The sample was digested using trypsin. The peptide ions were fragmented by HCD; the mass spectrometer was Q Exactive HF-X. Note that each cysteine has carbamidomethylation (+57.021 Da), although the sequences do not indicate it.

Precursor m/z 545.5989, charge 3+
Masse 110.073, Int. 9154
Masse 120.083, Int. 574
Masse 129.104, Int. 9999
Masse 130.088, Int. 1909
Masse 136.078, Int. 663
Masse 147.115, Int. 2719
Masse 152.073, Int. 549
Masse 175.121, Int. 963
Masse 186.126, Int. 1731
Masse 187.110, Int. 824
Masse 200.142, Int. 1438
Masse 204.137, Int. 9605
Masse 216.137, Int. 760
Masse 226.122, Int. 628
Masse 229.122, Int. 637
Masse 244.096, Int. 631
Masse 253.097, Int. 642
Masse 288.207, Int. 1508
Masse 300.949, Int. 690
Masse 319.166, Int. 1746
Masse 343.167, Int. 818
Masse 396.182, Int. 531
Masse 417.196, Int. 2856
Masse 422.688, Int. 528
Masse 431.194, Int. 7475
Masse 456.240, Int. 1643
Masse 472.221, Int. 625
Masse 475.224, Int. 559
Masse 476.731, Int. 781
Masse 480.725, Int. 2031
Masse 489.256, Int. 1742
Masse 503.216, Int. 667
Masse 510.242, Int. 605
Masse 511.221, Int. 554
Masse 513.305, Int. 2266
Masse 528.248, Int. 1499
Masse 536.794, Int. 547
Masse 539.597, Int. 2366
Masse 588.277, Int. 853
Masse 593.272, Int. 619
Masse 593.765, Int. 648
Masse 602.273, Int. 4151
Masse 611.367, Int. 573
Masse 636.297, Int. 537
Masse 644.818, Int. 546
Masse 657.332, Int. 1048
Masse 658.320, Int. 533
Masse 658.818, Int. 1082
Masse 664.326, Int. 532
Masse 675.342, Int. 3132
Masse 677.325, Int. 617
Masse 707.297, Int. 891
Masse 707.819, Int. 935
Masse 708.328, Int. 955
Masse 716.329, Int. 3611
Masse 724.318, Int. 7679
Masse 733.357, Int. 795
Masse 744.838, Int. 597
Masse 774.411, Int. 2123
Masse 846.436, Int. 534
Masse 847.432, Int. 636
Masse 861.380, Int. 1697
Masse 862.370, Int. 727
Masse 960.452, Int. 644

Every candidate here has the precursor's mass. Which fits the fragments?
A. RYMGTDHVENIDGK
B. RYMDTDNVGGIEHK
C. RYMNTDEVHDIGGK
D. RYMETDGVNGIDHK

A fits best.

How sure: 0.99
What each peak is: imm. H (110.073), y1-H2O (129.104), y1-NH3 (130.088), imm. Y (136.078), y1 (147.115), y2-H2O (186.126), y2-NH3 (187.110), y2 (204.137), int. VE (229.122), int. EN (244.096), int. DH (253.097), y3 (319.166), int. VEN (343.167), b7(2+) (431.194), y8(2+) (456.240), b8(2+) (480.725), prec-H2O(3+) (539.597), b10-H2O(2+) (593.272), b10-NH3(2+) (593.765), b10(2+) (602.273), y6-H2O (657.332), b11(2+) (658.818), y6 (675.342), b6-NH3 (707.297), b12-NH3(2+) (707.819), b12(2+) (716.329), b6 (724.318), b13(2+) (744.838), y7 (774.411), b7 (861.380), b8 (960.452)